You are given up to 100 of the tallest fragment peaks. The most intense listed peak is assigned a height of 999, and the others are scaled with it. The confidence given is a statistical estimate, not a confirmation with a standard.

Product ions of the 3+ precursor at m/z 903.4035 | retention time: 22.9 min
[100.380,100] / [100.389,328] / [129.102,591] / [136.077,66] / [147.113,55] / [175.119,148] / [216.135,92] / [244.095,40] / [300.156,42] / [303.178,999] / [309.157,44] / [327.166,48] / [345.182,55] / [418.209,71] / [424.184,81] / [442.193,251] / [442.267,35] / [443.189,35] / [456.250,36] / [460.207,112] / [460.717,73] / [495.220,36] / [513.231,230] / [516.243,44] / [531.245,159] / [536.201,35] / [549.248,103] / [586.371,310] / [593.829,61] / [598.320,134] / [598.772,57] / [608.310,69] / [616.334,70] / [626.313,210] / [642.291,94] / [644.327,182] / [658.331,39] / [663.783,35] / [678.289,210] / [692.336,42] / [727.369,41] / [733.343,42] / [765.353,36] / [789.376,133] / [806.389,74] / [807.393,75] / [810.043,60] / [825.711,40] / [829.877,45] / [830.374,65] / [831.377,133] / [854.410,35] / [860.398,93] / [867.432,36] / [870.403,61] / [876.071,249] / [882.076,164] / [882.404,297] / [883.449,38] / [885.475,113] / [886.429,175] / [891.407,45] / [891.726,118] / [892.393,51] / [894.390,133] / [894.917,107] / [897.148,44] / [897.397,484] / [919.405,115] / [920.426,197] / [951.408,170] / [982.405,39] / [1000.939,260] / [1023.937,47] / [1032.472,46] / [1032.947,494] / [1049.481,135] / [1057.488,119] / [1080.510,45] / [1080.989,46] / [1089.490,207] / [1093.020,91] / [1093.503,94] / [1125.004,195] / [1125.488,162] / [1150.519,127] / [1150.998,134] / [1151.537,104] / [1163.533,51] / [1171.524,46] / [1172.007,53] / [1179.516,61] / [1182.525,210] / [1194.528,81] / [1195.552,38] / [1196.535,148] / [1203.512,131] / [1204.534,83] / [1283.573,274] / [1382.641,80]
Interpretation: ESKDAIYNEEM[+15.9949]VSFENKEMDQR, 99%
Mods: oxidation on M11
Precursor error: +5.4 ppm
Explained intensity: 66%
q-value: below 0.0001
Species: Methanococcus maripaludis
Marked peaks: [(175.12, "y(1)"), (303.18, "y(2)"), (418.21, "y(3)"), (549.25, "y(4)"), (678.29, "y(5)"), (806.39, "y(6)"), (920.43, "y(7)"), (460.72, "y(7)^2"), (1049.48, "y(8)"), (1196.54, "y(9)"), (598.77, "y(9)^2"), (1283.57, "y(10)"), (642.29, "y(10)^2"), (1382.64, "y(11)"), (765.35, "y(12)^2"), (829.88, "y(13)^2"), (894.39, "y(14)^2"), (951.41, "y(15)^2"), (1032.95, "y(16)^2"), (1089.49, "y(17)^2"), (1125.00, "y(18)^2"), (1182.53, "y(19)^2"), (831.38, "y(20)^3"), (345.18, "b(3)"), (460.21, "b(4)"), (531.25, "b(5)"), (644.33, "b(6)"), (807.39, "b(7)"), (1179.52, "b(10)"), (663.78, "b(11)^2"), (830.37, "b(14)^2"), (1203.51, "b(20)^2"), (516.24, "y(8)-H2O^2"), (733.34, "y(12)-CH4SO^2"), (919.41, "y(15)-CH4SO^2"), (1000.94, "y(16)-CH4SO^2"), (1023.94, "y(16)-H2O^2"), (1057.49, "y(17)-CH4SO^2"), (1080.99, "y(17)-NH3^2"), (1150.52, "y(19)-CH4SO^2"), (327.17, "b(3)-H2O"), (442.19, "b(4)-H2O"), (513.23, "b(5)-H2O"), (626.31, "b(6)-H2O"), (789.38, "b(7)-H2O"), (1032.47, "b(9)-H2O"), (1194.53, "b(20)-H2O^2"), (616.33, "a(6)"), (882.08, "parent-CH4SO^3"), (897.40, "parent-H2O^3"), (216.14, "internal SK"), (244.10, "internal NE"), (300.16, "internal DAI"), (536.20, "internal YNEE"), (136.08, "immonium Y"), (882.40, "parent-CH4SO^3 M+1")]

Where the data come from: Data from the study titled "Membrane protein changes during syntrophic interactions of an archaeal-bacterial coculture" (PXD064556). Species listed for the study: Nitratidesulfovibrio vulgaris str. Hildenborough and Methanococcus maripaludis S2. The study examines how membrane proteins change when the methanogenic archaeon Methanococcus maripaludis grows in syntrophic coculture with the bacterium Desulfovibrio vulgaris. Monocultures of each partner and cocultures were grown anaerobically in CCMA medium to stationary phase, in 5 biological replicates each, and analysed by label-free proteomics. Sample details: treatment: monoculture; material: whole cells; medium: CCMA medium, anaerobic, 37 °C; time: stationary phase. Proteolytic enzyme: trypsin. Recorded with HCD fragmentation (instrument: Orbitrap Exploris 480).